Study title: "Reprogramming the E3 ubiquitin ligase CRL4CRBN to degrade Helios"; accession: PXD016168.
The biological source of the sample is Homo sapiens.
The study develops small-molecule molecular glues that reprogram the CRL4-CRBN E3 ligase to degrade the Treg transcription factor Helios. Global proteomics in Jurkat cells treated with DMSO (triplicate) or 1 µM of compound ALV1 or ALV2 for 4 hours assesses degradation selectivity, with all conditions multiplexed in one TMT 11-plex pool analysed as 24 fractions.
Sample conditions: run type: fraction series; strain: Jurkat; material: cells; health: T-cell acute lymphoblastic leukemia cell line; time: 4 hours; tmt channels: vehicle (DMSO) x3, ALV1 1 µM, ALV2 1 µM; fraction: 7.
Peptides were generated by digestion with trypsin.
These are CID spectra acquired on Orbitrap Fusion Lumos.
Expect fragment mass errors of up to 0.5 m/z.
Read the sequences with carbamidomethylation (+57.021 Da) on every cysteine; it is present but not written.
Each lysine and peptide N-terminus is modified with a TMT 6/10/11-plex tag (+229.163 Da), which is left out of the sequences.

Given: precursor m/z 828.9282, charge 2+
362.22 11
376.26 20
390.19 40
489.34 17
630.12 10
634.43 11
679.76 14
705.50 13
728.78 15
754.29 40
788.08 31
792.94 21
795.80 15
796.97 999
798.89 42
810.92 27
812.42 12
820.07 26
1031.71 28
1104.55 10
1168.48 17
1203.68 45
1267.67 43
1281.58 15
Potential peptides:
#1 CPNGM(+15.99)FSEIK: fairly confident, 90%
Modifications: oxidation on M5; Calculated mass: 1655.8417 Da; Error: +0.1 ppm; Explained intensity: 13%; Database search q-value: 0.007; Protein: DNA ligase 3 (LIG3, P49916); Protein positions: 499-508; Observed mass: 1655.842 Da
Assigned peaks: y1 = 376.26, y2 = 489.34, y4 = 705.50, y9 = 1267.67, b1 = 390.19, b8 = 1168.48, b9 = 1281.58, a1 = 362.22, p-H2O++ = 820.07